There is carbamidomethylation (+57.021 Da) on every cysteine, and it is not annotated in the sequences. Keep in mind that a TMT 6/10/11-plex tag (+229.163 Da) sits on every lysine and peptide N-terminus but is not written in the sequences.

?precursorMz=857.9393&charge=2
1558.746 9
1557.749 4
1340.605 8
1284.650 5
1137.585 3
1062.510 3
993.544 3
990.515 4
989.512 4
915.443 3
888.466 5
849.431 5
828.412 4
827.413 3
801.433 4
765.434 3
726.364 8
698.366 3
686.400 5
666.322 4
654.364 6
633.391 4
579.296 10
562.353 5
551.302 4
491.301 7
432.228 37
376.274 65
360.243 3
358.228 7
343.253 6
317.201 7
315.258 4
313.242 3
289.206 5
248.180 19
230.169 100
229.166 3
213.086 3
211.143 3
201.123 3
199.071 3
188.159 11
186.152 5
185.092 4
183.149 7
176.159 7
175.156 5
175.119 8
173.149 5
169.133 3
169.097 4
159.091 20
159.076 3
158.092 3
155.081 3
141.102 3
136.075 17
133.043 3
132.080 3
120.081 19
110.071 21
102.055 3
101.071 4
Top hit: SDFFTSFYDK
Est. probability: 99%
Runners-up: none
PTMs: only the fixed ones | Monoisotopic mass: 1713.8656 Da | Precursor mass error: -0.9 ppm | Explained intensity: 57% | Bond coverage: 9 of 9 | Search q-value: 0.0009 | From protein: Poly(A) polymerase alpha (Papola, Q61183) | Location: 127-136
Fragment matches: 230.169: intact tag | 376.274: y1 | 432.228: b2 | 120.081: immonium F | 136.075: immonium Y | 579.296: b3 | 726.364: b4 | 491.301: y2 | 317.201: b1 | 654.364: y3 | 289.206: a1 | 888.466: y5 | 849.431: precursor-NH3²⁺ | 990.515: y6 M+1 | 801.433: y4 | 989.512: y6 | 551.302: a3 | 828.412: b5 M+1 | 827.413: b5 | 698.366: a4

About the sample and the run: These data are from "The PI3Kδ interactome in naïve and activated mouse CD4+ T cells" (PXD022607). The sample was taken from Mus musculus. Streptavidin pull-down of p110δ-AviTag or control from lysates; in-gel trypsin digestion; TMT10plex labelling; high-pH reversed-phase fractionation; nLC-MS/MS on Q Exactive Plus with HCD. Experimental condition: material: CD4+ T cell blasts; extract: streptavidin affinity purification; mixed: p110δ-AviTag vs control pull-down, unstimulated vs TCR-stimulated. The protease here was trypsin. MS instrument: Q Exactive Plus | fragmentation: HCD.